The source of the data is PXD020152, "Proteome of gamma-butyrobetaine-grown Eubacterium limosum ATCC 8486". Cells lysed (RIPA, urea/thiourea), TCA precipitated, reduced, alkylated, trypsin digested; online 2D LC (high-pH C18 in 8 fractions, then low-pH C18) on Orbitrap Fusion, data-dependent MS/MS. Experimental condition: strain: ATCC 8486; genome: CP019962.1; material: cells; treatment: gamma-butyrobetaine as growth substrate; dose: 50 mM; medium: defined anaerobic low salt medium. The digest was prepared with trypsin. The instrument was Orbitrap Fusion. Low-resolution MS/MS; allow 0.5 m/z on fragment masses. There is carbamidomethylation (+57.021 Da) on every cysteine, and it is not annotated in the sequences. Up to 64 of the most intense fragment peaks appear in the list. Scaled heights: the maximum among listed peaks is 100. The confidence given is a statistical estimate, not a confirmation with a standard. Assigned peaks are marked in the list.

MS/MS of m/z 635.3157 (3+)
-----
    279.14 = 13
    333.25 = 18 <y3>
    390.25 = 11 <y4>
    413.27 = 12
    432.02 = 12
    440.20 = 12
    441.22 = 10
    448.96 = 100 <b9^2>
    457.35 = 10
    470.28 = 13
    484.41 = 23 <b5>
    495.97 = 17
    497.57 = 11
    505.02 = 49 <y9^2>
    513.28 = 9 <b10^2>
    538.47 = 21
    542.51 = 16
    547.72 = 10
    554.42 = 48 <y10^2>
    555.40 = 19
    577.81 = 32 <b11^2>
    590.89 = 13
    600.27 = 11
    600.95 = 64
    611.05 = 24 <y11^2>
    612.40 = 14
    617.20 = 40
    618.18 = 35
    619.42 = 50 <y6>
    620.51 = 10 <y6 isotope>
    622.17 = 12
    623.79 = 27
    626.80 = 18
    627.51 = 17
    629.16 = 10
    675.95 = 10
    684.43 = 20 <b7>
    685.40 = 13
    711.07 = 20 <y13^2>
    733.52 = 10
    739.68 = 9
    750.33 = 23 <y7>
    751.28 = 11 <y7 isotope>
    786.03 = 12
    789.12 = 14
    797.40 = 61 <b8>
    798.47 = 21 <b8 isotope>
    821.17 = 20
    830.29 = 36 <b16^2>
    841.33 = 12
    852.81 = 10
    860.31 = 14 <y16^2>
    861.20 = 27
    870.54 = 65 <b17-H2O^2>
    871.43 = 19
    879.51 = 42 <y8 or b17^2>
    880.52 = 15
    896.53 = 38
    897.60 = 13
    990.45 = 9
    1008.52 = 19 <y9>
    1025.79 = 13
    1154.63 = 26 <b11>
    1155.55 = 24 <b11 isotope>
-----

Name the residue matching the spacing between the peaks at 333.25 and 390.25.
The spacing comes out at 57.00. That corresponds to glycine (G), residue mass 57.02.

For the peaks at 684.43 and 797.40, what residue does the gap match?
With a residue mass of 113.08, leucine or isoleucine (L/I) matches the gap of 112.97.

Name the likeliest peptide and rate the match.
#1 LAEGLAEIVEEMNDGSVK	99%

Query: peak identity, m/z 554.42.
m/z: 554.42 | Ion: y10^2 | Description: the last 10 residues (VEEMNDGSVK), charge 2+

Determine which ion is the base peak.
What appears at m/z 448.96 is b9^2, namely the first 9 residues (LAEGLAEIV), charge 2+.

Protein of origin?
phosphoenolpyruvate--glycerone phosphotransferase (dhaM, A0AAC9QRG1), residues 15 to 32.